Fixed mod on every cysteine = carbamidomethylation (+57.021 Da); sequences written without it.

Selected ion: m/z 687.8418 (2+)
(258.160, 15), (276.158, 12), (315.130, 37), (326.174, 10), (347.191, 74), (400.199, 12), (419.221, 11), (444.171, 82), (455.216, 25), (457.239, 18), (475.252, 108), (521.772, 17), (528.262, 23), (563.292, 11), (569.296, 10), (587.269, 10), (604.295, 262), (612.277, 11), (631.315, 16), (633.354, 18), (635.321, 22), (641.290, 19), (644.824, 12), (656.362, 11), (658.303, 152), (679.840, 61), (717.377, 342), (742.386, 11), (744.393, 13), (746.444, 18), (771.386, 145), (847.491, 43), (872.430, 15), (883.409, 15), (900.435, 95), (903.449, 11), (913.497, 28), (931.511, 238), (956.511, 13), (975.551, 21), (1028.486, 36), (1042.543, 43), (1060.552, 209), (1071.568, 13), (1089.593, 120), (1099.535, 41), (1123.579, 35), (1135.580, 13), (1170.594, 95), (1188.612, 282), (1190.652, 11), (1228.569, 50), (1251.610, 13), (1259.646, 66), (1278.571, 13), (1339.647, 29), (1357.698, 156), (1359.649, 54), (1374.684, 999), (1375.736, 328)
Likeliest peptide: DAQEK[+86.0368]LEQAEK
P(correct): 0.90
PTMs: hydroxyisobutyrylation on K5
Molecular formula: C57H95N15O24
Precursor error: +1.2 ppm
Share of listed intensity explained: 53%
Bonds covered: 10 of 10
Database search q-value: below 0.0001
From protein: Tropomyosin beta chain (Tpm2, P58774)
Species: Mus musculus
Marked peaks: 276.158 -> y2 | 347.191 -> y3 | 475.252 -> y4 | 604.295 -> y5 | 717.377 -> y6 | 931.511 -> y7 | 1060.552 -> y8 | 1188.612 -> y9 | 1259.646 -> y10 | 315.130 -> b3 | 444.171 -> b4 | 658.303 -> b5 | 771.386 -> b6 | 900.435 -> b7 | 1028.486 -> b8 | 1099.535 -> b9 | 1228.569 -> b10 | 457.239 -> y4-H2O | 587.269 -> y5-NH3 | 913.497 -> y7-H2O | 1042.543 -> y8-H2O | 521.772 -> y8-H2O++ | 1170.594 -> y9-H2O | 883.409 -> b7-NH3

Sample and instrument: The sample material stems from Mus musculus. Sample details: material: kidney. The digestion used trypsin. These spectra were measured on timsTOF Pro. Fragment m/z values are singly charged equivalents where a charge could be assigned, and as recorded otherwise.